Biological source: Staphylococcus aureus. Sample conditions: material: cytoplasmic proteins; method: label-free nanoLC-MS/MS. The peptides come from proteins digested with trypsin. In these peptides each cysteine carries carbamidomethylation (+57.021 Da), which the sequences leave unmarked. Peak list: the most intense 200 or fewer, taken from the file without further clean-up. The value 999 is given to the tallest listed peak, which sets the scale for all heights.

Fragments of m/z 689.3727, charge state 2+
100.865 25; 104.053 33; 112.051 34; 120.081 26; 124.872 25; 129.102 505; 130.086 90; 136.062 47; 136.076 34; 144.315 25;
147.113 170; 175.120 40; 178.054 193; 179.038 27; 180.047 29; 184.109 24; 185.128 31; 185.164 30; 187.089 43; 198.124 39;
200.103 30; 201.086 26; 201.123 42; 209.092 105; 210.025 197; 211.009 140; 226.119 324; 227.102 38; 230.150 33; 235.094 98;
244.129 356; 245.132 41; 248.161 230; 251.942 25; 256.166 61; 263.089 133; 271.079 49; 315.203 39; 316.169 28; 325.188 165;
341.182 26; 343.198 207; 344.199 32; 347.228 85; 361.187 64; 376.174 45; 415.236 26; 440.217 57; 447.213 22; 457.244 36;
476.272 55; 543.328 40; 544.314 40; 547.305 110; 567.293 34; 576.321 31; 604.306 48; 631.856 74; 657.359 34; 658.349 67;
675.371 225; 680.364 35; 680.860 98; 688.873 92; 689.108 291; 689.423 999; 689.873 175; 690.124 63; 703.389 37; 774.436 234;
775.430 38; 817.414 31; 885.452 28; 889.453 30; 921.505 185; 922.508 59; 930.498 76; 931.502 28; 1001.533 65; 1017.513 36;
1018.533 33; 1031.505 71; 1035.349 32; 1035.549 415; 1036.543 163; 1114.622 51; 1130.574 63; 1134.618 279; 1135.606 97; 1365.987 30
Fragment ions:
y1 +K	147.11
y2 +T	248.16
y3 +V	347.23
y4 +E	476.27
y5 +A	547.31
y6 +Q	675.37
y7 +V	774.44
y8 +F	921.51
y9 +N	1035.55
y10 +V	1134.62
y11 2+ +K	631.86
b2 +DK	244.13
b3 +V	343.20
b4 +N	457.24
b5 +F	604.31
b6 +V	703.39
b9 +QAE	1031.51
b10 +V	1130.57
y1-H2O	129.10
y1-NH3	130.09
y2-H2O	230.15
y6-H2O	657.36
y6-NH3	658.35
y9-NH3	1018.53
b2-H2O	226.12
b2-NH3	227.10
b3-H2O	325.19
b4-NH3	440.22
b8-NH3	885.45
a3	315.20
precursor-H2O 2+	680.36
precursor-NH3 2+	680.86
int(QA)	200.10
int(AE)	201.09
int(VT)	201.12
int(VNF)	361.19
imm(F)	120.08
b2 isotope	245.13
b3 isotope	344.20
y8 isotope	922.51
Best candidate: DKVNFVQAEVTK (0.99)
Formula: C61H100N16O20 | Theoretical neutral mass: 1376.7300 Da | Error: +0.6 ppm | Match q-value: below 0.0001 | Taxon: Staphylococcus aureus | Precursor neutral mass: 1376.731 Da | Order taken from the database: none